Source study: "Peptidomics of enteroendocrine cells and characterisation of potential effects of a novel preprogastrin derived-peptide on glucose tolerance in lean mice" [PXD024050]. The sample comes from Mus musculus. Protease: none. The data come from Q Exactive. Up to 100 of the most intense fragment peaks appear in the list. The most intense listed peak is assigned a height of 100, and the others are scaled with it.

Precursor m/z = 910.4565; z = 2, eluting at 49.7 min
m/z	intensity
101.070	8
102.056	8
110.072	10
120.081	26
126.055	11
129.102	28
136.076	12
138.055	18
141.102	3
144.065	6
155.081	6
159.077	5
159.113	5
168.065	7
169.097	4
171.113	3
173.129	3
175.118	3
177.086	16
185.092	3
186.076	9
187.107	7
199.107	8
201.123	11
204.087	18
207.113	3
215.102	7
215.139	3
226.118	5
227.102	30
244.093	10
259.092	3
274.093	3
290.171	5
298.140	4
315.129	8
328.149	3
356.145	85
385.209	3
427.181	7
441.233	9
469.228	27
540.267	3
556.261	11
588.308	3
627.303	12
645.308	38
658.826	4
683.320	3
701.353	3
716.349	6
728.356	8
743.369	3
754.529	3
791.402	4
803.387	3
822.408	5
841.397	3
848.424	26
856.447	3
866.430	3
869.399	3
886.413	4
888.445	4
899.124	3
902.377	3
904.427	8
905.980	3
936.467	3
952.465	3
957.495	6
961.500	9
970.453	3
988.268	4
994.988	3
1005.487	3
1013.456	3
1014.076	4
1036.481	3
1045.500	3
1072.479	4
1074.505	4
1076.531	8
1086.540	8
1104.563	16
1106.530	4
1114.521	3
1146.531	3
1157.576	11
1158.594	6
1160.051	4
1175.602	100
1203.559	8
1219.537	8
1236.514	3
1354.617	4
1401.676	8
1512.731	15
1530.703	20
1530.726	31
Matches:
* VDIGGGQTKTFAPEEISA (confidence 99%)
Modifications: none
Theoretical neutral mass: 1818.9000 Da
Error: -0.8 ppm
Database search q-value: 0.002
Order taken from the database: V1-D2, I3-G4, G5-Q7, P13-E14, S17-A18
Fragment annotation: 101.070 immonium Q, 102.056 immonium E, 120.081 immonium F, 159.077 y2-18, 177.086 y2, 187.107 a2, 215.102 b2, 290.171 y3, 298.140 APE internal, 356.145 PEE internal, 385.209 b4, 427.181 APEE internal, 469.228 PEEI internal, 556.261 PEEIS internal, 588.308 b12^2, 627.303 b7, 645.308 y6, 701.353 b14^2, 716.349 y7, 728.356 b8, 822.408 b16^2, 856.447 b9, 957.495 b10, 1086.540 b11-18, 1104.563 b11, 1157.576 b12-18, 1175.602 b12, 1401.676 b14, 1512.731 b15-18, 1530.726 b15